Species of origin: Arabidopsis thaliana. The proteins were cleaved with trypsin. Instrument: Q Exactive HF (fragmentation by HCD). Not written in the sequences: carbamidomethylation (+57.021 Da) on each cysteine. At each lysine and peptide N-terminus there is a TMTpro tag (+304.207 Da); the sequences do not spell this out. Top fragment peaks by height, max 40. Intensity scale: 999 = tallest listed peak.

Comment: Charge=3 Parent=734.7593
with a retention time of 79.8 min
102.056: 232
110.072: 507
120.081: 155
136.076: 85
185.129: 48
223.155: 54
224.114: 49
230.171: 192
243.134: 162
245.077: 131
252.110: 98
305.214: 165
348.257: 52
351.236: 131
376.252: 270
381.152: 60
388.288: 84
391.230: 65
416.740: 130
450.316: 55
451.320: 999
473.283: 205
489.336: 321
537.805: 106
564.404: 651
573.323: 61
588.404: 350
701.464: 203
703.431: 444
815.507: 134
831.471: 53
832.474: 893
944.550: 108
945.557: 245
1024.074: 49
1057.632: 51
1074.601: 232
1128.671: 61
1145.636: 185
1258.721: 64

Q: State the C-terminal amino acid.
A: K, that is, lysine.

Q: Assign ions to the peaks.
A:
| m/z | ion |
|---|---|
| 451.320 | y1 |
| 564.404 | y2 |
| 701.464 | y3 |
| 351.236 | y3^2 |
| 815.507 | y4 |
| 944.550 | y5 |
| 1057.632 | y6 |
| 1128.671 | y7 |
| 376.252 | b1 |
| 489.336 | b2 |
| 588.404 | b3 |
| 703.431 | b4 |
| 832.474 | b5 |
| 945.557 | b6 |
| 1074.601 | b7 |
| 1145.636 | b8 |
| 1258.721 | b9 |
| 348.257 | a1 |
| 185.129 | int(AL) |
| 224.114 | int(NH-CO) |
| 243.134 | int(EL) |
| 245.077 | int(DE) |
| 252.110 | int(NH) |
| 381.152 | int(ENH) |
| 102.056 | imm(E) |
| 110.072 | imm(H) |
| 305.214 | cleaved tag |

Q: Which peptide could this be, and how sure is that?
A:
1) ALVDELEALENHLK (confident)